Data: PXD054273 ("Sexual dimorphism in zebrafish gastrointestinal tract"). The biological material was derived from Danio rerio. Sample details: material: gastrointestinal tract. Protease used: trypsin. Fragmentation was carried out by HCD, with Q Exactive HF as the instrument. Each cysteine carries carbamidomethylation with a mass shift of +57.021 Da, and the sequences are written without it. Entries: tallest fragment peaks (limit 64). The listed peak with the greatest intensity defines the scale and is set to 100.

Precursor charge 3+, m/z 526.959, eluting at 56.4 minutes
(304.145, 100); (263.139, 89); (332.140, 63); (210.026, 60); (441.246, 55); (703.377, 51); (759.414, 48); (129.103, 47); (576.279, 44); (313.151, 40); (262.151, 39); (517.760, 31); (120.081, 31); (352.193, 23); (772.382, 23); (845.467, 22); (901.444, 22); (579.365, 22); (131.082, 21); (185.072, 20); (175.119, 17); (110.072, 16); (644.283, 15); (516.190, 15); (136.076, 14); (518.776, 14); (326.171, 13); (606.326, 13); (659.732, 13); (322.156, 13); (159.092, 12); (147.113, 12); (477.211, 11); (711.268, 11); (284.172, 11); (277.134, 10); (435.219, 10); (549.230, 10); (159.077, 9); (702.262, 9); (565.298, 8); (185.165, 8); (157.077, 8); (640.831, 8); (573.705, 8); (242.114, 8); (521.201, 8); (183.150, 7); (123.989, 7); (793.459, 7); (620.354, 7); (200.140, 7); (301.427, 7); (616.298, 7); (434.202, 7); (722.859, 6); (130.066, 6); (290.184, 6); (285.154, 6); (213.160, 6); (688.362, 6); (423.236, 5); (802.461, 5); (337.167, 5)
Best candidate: (+27.99)-RYEVPIDVPVVHK - doubtful, 35%
Peak labels: y1-H2O+ at 129.103, b4+ at 576.279, b7+ at 901.444, y5+ at 579.365, imm H at 110.072, imm Y at 136.076, y1+ at 147.113, b3+ at 477.211, y2+ at 284.172, y7+ at 793.459, y5++ at 290.184, b5++ at 337.167